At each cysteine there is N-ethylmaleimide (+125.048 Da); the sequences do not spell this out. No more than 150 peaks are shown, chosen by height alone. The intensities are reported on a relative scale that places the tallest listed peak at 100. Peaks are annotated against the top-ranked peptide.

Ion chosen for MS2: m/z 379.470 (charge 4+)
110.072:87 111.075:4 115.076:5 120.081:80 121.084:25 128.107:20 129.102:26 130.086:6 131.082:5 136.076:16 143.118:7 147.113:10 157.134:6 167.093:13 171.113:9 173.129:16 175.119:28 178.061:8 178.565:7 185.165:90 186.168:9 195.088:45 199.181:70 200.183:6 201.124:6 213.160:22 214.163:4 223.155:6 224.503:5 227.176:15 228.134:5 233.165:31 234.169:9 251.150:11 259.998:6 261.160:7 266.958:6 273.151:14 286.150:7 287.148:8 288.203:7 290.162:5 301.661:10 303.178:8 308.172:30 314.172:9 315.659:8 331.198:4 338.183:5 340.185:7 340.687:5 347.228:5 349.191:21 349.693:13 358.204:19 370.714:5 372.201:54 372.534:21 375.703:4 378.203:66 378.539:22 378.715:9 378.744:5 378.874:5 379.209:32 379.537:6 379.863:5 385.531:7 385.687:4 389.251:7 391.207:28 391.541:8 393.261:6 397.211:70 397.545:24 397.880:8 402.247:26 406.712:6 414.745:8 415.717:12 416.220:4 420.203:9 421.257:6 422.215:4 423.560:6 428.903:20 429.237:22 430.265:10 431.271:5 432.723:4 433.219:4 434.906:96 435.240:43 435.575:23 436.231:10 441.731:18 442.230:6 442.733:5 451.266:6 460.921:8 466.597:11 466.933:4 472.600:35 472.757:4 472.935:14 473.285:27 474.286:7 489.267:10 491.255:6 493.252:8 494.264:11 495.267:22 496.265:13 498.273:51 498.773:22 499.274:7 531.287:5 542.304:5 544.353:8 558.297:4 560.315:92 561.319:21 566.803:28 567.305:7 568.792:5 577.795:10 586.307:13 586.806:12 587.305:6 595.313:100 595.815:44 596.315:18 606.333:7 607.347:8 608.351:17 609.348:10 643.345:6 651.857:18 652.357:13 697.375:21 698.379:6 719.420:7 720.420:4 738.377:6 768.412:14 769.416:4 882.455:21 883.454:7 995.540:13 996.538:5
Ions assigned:
y1: 175.119
y2: 303.178
y3: 402.247
y4: 473.285
y5: 560.315
y6: 697.375
y6++: 349.191
y7: 768.412
y8: 882.455
y8++: 441.731
y9: 995.540
y9++: 498.273
y10++: 566.803
y11++: 595.313
y11+++: 397.211
y12++: 651.857
y12+++: 434.906
y13+++: 472.600
b2: 213.160
y2-NH3: 286.150
y5-H2O: 542.304
y6-H2O++: 340.185
y7-H2O++: 375.703
y8-H2O++: 432.723
y8-NH3++: 433.219
y9-H2O++: 489.267
y11-H2O++: 586.307
y12-NH3++: 643.345
a2: 185.165
internal-LG-CO: 143.118
internal-GH-CO: 167.093
internal-LG: 171.113
internal-GH: 195.088
internal-LL-CO: 199.181
internal-HL-CO: 223.155
internal-LL: 227.176
internal-LN: 228.134
internal-HL: 251.150
internal-LGH: 308.172
internal-LLGH: 421.257
internal-GHLN: 422.215
internal-HLNA: 436.231
imm. H: 110.072
imm. H 13C: 111.075
a2 13C: 186.168
internal-LL-CO 13C: 200.183
b2 13C: 214.163
y6-H2O++ 13C: 340.687
y6++ 13C: 349.693
y11+++ 13C: 397.545
y11+++ 13C2: 397.880
y12+++ 13C: 435.240
y12+++ 13C2: 435.575
y8++ 13C: 442.230
y8++ 13C2: 442.733
y13+++ 13C: 472.935
y4 13C: 474.286
y9++ 13C: 498.773
y9++ 13C2: 499.274
y5 13C: 561.319
y10++ 13C: 567.305
y11-H2O++ 13C: 586.806
y11-H2O++ 13C2: 587.305
y11++ 13C: 595.815
y11++ 13C2: 596.315
y12++ 13C: 652.357
y6 13C: 698.379
y7 13C: 769.416
y8 13C: 883.454
y9 13C: 996.538
Putative peptide: VLLGHLNAHSAVQR
Posterior probability: 99%
Chemical formula: C66H111N23O18; Matched intensity: 61%

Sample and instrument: The sample was prepared from Drosophila melanogaster. Sample details: strain: S2R+; material: cells; genotype: control knockdown (lacZ dsRNA). The enzyme used for digestion was trypsin. Instrument: Q Exactive Plus; fragmentation: HCD.